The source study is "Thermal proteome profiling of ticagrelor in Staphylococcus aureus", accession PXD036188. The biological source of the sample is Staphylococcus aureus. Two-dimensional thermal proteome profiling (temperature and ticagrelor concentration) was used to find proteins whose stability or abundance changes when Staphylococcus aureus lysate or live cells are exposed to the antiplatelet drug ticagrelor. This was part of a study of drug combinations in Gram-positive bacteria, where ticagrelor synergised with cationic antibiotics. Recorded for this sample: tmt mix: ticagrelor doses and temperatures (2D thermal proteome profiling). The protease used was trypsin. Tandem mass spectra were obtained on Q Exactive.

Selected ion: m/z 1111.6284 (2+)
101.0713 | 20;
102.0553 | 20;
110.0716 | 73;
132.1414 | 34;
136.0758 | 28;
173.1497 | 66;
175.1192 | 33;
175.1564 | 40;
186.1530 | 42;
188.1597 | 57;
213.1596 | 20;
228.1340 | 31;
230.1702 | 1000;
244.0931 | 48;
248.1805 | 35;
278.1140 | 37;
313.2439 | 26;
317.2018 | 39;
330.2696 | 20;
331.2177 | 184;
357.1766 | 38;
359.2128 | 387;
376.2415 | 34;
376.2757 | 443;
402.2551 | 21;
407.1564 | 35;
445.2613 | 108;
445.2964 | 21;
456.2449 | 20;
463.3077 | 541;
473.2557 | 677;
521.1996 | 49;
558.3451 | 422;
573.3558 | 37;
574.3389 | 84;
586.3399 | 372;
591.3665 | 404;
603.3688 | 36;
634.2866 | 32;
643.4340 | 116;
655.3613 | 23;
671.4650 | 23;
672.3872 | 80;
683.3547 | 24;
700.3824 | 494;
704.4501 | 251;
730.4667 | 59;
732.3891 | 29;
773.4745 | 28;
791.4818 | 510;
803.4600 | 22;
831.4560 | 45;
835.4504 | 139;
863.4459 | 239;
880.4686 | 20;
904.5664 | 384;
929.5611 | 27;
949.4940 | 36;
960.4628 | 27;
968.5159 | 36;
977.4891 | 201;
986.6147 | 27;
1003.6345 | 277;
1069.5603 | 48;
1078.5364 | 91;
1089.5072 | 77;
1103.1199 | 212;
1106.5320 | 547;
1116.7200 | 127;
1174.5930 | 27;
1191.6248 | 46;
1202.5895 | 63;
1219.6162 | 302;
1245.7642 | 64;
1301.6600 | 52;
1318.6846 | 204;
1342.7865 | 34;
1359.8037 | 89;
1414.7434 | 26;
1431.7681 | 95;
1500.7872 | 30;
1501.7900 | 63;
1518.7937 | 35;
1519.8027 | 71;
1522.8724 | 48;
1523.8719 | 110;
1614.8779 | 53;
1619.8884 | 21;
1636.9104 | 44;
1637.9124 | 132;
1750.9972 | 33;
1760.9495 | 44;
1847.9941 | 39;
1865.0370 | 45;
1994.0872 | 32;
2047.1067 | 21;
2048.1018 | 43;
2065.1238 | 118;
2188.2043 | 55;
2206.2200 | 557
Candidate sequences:
#1 [TMT6plex]-ENINYNEIVLSLQSK[TMT6plex] (confidence 99%)
Mods: a TMT 6/10/11-plex tag on the N-terminus and a TMT 6/10/11-plex tag on K15 | Elemental formula: C93[13C]8H166N22[15N]2O31 | Mass error: +2.8 ppm | Matched intensity: 80% | Cleavages seen: 14 of 14 | Observed mass: 2221.242 Da
Fragment annotation: Q immonium at 101.0713, E immonium at 102.0553, Y immonium at 136.0758, internal IV at 213.1596, internal NI at 228.1340, tag ion at 230.1702, internal NE at 244.0931, internal NY at 278.1140, a1 at 331.2177, internal NEI at 357.1766, b1 at 359.2128, y1 at 376.2757, internal YNE at 407.1564, a2 at 445.2613, y2-18 at 445.2964, internal NEIV at 456.2449, y2 at 463.3077, b2 at 473.2557, internal NYNE at 521.1996, a3 at 558.3451, y3-18 at 573.3558, y3-17 at 574.3389, b3 at 586.3399, y3 at 591.3665, a4 at 672.3872, b4-17 at 683.3547, b4 at 700.3824, y4 at 704.4501, y5-18 at 773.4745, y5 at 791.4818, a5 at 835.4504, b5 at 863.4459, y6 at 904.5664, a6 at 949.4940, b6-17 at 960.4628, b6 at 977.4891, y7-17 at 986.6147, y7 at 1003.6345, a7 at 1078.5364, b7-17 at 1089.5072, precursor-17^2 at 1103.1199, b7 at 1106.5320, y8 at 1116.7200, a8 at 1191.6248, b8-17 at 1202.5895, b8 at 1219.6162, y9 at 1245.7642, b9-17 at 1301.6600, b9 at 1318.6846, y10-17 at 1342.7865, y10 at 1359.8037, b10-17 at 1414.7434, b10 at 1431.7681, b11-18 at 1500.7872, b11 at 1518.7937, y11 at 1522.8724, y12-17 at 1619.8884, y12 at 1636.9104